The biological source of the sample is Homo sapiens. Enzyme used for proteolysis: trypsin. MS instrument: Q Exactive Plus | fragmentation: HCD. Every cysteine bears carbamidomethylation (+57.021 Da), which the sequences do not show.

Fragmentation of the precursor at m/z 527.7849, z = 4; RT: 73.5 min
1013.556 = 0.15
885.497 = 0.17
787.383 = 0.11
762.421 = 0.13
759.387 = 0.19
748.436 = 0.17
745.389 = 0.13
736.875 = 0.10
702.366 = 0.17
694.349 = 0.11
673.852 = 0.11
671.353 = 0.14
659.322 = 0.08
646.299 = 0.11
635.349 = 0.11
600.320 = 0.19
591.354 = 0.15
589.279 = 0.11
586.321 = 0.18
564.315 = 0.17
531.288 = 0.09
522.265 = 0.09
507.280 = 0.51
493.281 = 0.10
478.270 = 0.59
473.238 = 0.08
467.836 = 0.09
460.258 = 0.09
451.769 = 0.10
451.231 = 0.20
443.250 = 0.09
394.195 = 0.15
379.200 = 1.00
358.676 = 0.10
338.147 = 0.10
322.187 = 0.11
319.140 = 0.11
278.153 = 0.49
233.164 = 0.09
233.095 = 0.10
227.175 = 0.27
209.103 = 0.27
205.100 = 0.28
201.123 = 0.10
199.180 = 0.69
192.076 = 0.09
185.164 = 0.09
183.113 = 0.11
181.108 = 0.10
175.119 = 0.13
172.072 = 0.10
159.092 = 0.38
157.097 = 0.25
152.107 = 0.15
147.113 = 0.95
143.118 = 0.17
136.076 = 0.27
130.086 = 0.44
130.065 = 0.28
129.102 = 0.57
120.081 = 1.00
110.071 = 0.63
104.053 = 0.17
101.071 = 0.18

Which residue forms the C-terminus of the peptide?
Lysine (K).

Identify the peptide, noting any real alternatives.
IIAHELAHQWFGNLVTMK
Conf.: high

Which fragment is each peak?
379.200 y_3; 120.081 Imm-F; 147.113 y_1; 199.180 a_2; 110.071 Imm-H; 478.270 y_4; 129.102 y_1-H2O; 507.280 b_9^2+; 278.153 y_2; 130.086 y_1-NH3; 159.092 Imm-W; 205.100 int. TM-CO; 209.103 int. AH; 227.175 b_2; 451.231 int. IAHE; 759.387 b_13^2+; 600.320 b_10^2+; 101.071 Imm-Q; 885.497 b_8; 104.053 Imm-M; 702.366 b_12^2+; 748.436 b_7; 564.315 b_5; 591.354 y_5; 1013.556 b_9; 745.389 y_7-NH3; 762.421 y_7; 322.187 int. IAH; 673.852 b_11^2+; 183.113 int. VT-H2O; 319.140 int. FGN; 181.108 int. AH-CO; 201.123 int. VT; 338.147 int. AHE; 233.095 int. TM; 172.072 int. GN; 443.250 b_8^2+; 460.258 y_4-H2O

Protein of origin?
Leucyl-cystinyl aminopeptidase (LNPEP, Q9UIQ6), residues 461 to 478.